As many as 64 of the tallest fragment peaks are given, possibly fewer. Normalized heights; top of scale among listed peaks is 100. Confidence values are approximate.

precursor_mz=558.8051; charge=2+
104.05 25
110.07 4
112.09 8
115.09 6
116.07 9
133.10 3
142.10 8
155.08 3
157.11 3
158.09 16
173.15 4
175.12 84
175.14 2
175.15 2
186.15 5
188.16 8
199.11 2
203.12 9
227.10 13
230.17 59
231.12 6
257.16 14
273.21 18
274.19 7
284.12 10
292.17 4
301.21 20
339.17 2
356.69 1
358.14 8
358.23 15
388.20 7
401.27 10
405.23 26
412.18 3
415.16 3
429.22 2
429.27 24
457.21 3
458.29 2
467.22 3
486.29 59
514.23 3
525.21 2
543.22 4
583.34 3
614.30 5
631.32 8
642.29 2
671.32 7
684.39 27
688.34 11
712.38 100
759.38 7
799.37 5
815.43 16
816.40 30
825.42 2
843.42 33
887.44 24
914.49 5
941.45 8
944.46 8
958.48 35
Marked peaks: 104.05 Imm-M; 112.09 Imm-R-NH3; 155.08 int(GP); 157.11 y1-H2O; 158.09 y1-NH3; 175.12 y1; 199.11 int(PE-CO); 203.12 int(MV-CO); 227.10 int(PE); 230.17 cleaved tag; 231.12 int(MV); 257.16 y2-NH3; 273.21 a1; 274.19 y2; 284.12 int(GPE); 301.21 b1; 358.14 int(PEM); 358.23 b2; 388.20 y3-NH3; 401.27 a3; 405.23 y3; 415.16 int(GPEM); 429.27 b3; 457.21 int(PEMV); 458.29 a4; 486.29 b4; 583.34 b5; 614.30 y5-NH3; 631.32 y5; 671.32 y6-NH3; 684.39 a6; 688.34 y6; 712.38 b6; 759.38 y7; 799.37 y8-NH3; 815.43 a7; 816.40 y8; 825.42 b7-H2O; 843.42 b7
Top candidate: (+229.16)-AGAGPEMVR
Certainty: 99%
Could also be: none in contention
Mods: a TMT 6/10/11-plex tag on the N-terminus
Chemical formula: C44[13C]4H82N13[15N]O14S
Calculated mass: 1115.5960 Da
Precursor error: -0.3 ppm
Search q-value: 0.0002
Protein: Mitogen-activated protein kinase 1 (MAPK1, P28482)
Location: 7-15
Protein's organism: Homo sapiens
Peptide ends: one end was not made by the enzyme

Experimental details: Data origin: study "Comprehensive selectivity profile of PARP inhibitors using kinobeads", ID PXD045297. Source species: Homo sapiens. Experimental condition: material: lysate mix of HEK293, K-562, HepG2 cells and placenta; method: kinobeads pull-down, TMT labelled. Peptides were generated by digestion with trypsin.